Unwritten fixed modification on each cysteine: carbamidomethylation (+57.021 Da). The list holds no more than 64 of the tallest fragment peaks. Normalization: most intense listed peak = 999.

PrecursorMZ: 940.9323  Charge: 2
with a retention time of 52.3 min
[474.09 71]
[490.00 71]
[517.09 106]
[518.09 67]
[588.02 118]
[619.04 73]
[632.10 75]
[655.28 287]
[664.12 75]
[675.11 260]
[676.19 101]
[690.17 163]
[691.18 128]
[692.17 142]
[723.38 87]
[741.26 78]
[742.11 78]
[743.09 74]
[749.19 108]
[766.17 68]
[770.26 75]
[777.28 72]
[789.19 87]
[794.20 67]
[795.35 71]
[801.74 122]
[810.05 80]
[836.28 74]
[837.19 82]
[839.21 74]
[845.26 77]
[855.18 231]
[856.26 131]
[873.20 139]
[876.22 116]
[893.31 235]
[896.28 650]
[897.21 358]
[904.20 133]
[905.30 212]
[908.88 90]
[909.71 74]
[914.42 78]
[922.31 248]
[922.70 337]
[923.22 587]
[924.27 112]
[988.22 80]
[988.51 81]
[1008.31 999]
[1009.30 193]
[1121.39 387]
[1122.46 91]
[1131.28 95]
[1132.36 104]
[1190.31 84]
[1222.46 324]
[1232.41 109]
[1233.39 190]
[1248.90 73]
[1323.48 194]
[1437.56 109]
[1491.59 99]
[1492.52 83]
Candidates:
  AGDEANTTIDGTFANVER (99%)
Modified residues: none
Elemental formula: C77H121N23O32
Mass error: -2.5 ppm
Matched intensity: 43%
Cleavages seen: 10 of 17
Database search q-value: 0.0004
Observed mass: 1879.850 Da
Ions assigned:
517.09  y(4)
588.02  y(5) +A
836.28  y(7) +TF
893.31  y(8) +G
1008.31  y(9) +D
1121.39  y(10) +I
1222.46  y(11) +T
1323.48  y(12) +T
1437.56  y(13) +N
905.30  y(17)(2+)
873.20  b(9)
988.22  b(10) +D
1491.59  y(14)-17
896.28  y(17)-18(2+)
855.18  b(9)-18
845.26  a(9)
1009.30  y(9) isotope
1122.46  y(10) isotope
1492.52  y(14)-17 isotope

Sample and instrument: Source organism: Rhizobium cf. leguminosarum. The study examines how Rhizobium leguminosarum metabolises sulfoquinovose by comparing whole-cell proteomes of cultures grown with and without sulfoquinovose. Five biological replicates per growth condition were analysed by label-free quantification. Whole-cell lysates in SDS buffer, acetone precipitation, urea/thiourea resuspension, TCEP reduction, chloroacetamide alkylation, overnight trypsin digestion, C18 StageTip cleanup; label-free DDA on LTQ Orbitrap Elite. Recorded for this sample: material: whole cell lysate; treatment: sulfoquinovose. The enzyme used for digestion was trypsin. Mass spectrometer LTQ Orbitrap Elite, fragmentation CID. Expect fragment mass errors of up to 0.5 m/z.